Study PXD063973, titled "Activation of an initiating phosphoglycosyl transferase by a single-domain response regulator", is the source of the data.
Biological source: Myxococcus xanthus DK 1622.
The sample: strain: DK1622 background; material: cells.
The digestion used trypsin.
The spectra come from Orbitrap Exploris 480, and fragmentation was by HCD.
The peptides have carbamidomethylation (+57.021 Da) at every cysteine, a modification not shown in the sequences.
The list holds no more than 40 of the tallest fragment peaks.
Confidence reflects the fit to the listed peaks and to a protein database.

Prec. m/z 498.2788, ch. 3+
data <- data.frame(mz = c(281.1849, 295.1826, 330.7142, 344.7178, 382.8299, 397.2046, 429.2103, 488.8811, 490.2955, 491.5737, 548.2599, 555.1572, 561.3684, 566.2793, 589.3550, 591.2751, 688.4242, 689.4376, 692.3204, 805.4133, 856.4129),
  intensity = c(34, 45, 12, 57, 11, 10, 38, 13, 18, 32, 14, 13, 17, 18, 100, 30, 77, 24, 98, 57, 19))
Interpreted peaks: 591.28 is y5 | 692.32 is y6 | 805.41 is y7 | 490.30 is b4 | 589.36 is b5 | 295.18 is b5(2+) | 688.42 is b6 | 344.72 is b6(2+)
Proposed peptide: HRPVVVITSNNEK [90%]
Mass error: -0.8 ppm
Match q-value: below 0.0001
Source protein: ATPase, AAA family (MXAN_7356, Q1CVV9)
Measured neutral mass: 1491.815 Da